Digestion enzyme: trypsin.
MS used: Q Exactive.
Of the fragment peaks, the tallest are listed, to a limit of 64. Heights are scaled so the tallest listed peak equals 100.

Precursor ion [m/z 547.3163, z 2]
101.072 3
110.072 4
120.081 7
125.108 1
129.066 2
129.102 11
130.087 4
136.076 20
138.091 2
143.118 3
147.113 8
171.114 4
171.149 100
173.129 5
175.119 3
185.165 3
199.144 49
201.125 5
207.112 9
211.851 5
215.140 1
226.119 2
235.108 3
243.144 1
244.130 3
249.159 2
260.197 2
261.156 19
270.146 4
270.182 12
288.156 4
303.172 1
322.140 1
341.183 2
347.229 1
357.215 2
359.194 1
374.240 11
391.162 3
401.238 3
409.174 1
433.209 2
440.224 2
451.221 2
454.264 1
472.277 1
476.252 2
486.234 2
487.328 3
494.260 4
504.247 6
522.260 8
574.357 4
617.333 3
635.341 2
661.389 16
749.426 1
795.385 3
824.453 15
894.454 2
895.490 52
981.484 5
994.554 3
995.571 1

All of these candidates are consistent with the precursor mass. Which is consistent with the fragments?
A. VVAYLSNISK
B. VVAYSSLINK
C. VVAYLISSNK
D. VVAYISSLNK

VVAYSSLINK, labeled B. Looking at matched b and y ions, we get 8 for A, 11 for B, 8 for C and 9 for D.

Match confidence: very strong
Identified fragments:
129.10	y1-H2O
130.09	y1-NH3
136.08	Imm-Y
143.12	int VA-CO
147.11	y1
171.11	int VA
171.15	a2
173.13	int SL-CO
199.14	b2
201.13	int SL
207.11	int AY-CO
235.11	int AY
243.14	y2-H2O
244.13	y2-NH3
261.16	y2
270.15	int SSL-H2O
270.18	b3
288.16	int SSL
322.14	int AYS
357.22	y3-NH3
374.24	y3
401.24	int SSLI
409.17	int AYSS
451.22	int YSSL
487.33	y4
574.36	y5
661.39	y6
824.45	y7
895.49	y8
994.55	y9